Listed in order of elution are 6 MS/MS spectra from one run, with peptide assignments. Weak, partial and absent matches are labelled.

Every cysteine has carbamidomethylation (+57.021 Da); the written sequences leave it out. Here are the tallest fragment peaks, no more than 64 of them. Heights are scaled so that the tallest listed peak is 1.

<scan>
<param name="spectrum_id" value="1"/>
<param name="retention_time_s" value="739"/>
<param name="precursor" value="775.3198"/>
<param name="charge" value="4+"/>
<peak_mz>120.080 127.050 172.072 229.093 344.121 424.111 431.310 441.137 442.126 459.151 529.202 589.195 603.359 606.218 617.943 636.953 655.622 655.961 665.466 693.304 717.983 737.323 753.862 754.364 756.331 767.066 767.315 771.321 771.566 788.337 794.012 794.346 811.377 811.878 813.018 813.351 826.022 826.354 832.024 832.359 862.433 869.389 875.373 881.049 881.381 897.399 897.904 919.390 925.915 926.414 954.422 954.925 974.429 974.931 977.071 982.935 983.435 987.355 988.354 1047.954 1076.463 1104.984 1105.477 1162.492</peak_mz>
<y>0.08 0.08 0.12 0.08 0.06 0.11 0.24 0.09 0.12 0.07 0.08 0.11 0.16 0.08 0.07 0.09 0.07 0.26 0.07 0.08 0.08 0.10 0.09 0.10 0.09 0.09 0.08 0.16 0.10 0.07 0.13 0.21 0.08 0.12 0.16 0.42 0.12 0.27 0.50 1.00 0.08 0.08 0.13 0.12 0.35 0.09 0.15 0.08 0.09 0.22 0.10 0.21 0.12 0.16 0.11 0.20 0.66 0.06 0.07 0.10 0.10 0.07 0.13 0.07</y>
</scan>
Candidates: unidentified
Precursor neutral mass: 3097.250 Da

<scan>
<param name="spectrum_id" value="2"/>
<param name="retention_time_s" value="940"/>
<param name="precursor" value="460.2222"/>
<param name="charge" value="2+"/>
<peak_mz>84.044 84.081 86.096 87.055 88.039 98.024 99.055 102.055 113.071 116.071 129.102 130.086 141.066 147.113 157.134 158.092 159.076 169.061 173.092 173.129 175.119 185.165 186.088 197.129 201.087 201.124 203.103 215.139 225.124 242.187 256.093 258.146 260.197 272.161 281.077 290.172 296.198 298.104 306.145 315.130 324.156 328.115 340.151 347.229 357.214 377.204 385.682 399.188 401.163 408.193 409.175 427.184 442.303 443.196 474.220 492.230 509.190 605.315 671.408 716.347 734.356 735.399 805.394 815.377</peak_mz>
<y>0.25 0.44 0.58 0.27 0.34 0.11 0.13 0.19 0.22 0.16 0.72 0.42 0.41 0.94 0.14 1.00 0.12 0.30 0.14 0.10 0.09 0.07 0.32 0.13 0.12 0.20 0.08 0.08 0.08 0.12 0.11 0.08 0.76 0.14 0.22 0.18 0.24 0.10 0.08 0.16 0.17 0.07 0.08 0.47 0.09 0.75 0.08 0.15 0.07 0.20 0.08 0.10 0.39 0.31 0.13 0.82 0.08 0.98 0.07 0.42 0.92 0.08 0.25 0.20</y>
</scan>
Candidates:
* NATDEELK [about even, 60%]
* none of these [about even, 40%]
Precursor neutral mass: 918.430 Da
Fragment annotation: 84.044 = Imm-E-H2O; 84.081 = Imm-K-NH3; 86.096 = Imm-L/I; 87.055 = a_1; 88.039 = Imm-D; 102.055 = Imm-E; 129.102 = y_1-H2O; 130.086 = y_1-NH3; 147.113 = y_1; 158.092 = a_2; 169.061 = b_2-NH3; 186.088 = b_2; 242.187 = y_2-H2O; 260.197 = y_2; 716.347 = y_6-H2O; 734.356 = y_6; 805.394 = y_7

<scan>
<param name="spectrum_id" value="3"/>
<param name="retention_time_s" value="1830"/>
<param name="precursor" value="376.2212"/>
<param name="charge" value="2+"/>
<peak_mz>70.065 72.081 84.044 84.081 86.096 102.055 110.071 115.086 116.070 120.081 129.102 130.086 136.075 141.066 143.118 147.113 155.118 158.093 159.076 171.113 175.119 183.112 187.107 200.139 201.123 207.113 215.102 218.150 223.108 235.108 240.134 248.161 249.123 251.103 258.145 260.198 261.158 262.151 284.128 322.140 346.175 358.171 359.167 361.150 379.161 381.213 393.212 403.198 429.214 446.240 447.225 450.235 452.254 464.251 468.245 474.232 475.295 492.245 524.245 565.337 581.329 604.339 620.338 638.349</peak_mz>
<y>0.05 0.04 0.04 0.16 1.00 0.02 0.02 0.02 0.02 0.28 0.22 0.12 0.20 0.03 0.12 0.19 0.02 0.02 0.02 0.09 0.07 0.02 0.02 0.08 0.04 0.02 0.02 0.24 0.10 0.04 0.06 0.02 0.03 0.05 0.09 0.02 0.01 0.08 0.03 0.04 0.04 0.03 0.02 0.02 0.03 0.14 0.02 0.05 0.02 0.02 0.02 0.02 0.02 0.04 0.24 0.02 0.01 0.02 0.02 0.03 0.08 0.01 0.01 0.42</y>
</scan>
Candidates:
* LGLSYAK [almost certain, 98%]
Chemical formula: C35H58N8O10
Organism: Pisum sativum
Precursor neutral mass: 750.428 Da
Fragment annotation: 84.081 = Imm-K-NH3; 86.096 = Imm-L/I; 129.102 = y_1-H2O; 130.086 = y_1-NH3; 136.075 = Imm-Y; 143.118 = a_2; 147.113 = y_1; 171.113 = b_2; 200.139 = y_2-H2O; 201.123 = y_2-NH3; 207.113 = YA-CO internal; 218.150 = y_2; 223.108 = SY-CO internal; 235.108 = YA internal; 240.134 = GLS-H2O internal; 251.103 = SY internal; 258.145 = GLS internal; 322.140 = SYA internal; 381.213 = y_3; 450.235 = y_4-H2O; 468.245 = y_4; 581.329 = y_5; 620.338 = y_6-H2O; 638.349 = y_6

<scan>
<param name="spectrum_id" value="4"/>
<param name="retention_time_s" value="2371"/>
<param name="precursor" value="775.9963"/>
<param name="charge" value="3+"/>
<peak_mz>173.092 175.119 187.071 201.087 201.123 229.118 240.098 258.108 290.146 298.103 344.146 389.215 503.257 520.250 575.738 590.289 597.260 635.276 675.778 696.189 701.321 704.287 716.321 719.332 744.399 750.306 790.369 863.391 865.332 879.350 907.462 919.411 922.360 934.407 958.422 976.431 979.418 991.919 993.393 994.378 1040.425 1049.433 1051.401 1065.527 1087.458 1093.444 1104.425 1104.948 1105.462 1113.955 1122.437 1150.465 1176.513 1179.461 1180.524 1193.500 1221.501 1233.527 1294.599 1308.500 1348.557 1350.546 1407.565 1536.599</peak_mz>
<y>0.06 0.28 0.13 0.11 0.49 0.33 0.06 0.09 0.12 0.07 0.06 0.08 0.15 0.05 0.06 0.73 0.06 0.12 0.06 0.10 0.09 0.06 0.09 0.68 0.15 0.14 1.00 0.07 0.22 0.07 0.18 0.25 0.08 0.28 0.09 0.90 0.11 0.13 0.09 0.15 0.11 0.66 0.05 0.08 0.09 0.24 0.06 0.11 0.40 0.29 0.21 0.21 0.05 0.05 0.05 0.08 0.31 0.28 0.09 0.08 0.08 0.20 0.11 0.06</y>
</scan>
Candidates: no peptide assigned
Precursor neutral mass: 2324.967 Da
Several fragments fit a peptide of similar m/z: VEDDTRFDNGAEGEAESNVDR, 3+, precursor 775.67. Ions: 175.119 = y_1; 229.118 = b_2; 290.146 = y_2; 344.146 = b_3; 389.215 = y_3; 503.257 = y_4; 590.289 = y_5; 716.321 = b_6; 719.332 = y_6; 790.369 = y_7; 863.391 = b_7; 919.411 = y_8; 976.431 = y_9; 1176.513 = y_11; 1233.527 = y_12

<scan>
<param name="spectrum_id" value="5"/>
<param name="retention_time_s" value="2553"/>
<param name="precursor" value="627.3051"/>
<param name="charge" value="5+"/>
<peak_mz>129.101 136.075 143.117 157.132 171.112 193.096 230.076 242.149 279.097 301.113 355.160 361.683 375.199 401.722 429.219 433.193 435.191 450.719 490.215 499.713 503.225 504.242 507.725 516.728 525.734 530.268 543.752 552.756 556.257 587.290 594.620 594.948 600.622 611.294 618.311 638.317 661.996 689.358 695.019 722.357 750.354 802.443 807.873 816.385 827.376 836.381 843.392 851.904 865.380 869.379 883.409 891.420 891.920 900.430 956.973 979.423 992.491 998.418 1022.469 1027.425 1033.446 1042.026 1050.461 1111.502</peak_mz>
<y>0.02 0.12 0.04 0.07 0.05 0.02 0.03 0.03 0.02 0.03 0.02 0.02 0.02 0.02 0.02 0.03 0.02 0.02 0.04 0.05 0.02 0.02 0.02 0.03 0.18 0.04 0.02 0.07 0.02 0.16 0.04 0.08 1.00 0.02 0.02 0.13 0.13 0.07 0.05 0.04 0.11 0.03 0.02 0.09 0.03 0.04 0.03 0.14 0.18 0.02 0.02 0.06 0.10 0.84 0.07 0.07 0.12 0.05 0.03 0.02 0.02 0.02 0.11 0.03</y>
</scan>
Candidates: unknown
Precursor neutral mass: 3131.489 Da

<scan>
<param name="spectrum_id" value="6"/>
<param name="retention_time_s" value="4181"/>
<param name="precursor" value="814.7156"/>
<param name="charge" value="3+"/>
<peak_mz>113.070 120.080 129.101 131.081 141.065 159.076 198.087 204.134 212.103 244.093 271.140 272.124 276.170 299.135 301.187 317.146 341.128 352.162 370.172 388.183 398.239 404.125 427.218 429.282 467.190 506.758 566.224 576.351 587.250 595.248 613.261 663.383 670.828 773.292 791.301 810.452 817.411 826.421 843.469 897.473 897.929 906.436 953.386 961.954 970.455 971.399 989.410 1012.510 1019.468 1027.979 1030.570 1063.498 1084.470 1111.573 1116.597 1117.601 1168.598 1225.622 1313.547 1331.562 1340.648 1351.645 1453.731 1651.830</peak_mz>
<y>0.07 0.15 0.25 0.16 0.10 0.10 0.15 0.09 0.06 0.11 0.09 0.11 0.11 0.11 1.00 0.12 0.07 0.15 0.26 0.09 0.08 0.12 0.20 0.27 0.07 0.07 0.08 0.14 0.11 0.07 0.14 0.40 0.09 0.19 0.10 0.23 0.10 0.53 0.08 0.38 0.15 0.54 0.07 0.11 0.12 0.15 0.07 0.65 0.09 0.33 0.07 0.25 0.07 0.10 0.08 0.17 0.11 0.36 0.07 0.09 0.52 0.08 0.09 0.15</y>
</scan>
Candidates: not identified
Precursor neutral mass: 2441.125 Da
Several fragments fit a peptide of similar m/z: GTGTANQCPTIDGGVDSFSFKPGK, 3+, precursor 814.38. Ions: 159.076 = b_2; 204.134 = y_2; 301.187 = y_3; 317.146 = b_4; 388.183 = b_5; 429.282 = y_4; 576.351 = y_5; 663.383 = y_6; 810.452 = y_7; 1012.510 = y_9; 1111.573 = y_10; 1168.598 = y_11; 1225.622 = y_12; 1340.648 = y_13; 1453.731 = y_14; 1651.830 = y_16

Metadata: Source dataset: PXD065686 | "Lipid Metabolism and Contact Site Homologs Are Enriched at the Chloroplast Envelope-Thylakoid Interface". The sample analysed here came from Lathyrus oleraceus. The study asks how lipids move from the chloroplast envelope to the thylakoid membrane, testing for direct membrane contacts. Pea chloroplast membranes were split into inner envelope and thylakoid fractions and then separated on continuous sucrose gradients. Serial gradient fractions were profiled by proteomics to find proteins enriched in an intermediate-density membrane population. Pea chloroplasts were lysed, and membranes were separated on discontinuous then continuous sucrose gradients. Fractions were TCA-precipitated, gel-loaded and digested in-gel with trypsin. Peptides were run by nano-LC-MS/MS on a CSH C18 column with an Orbitrap Eclipse and searched with Mascot. Sample conditions: material: chloroplast membrane fraction; extract: sucrose gradient membrane fraction, in-gel tryptic digest. Proteolysis was carried out with trypsin. Recorded on Orbitrap Eclipse.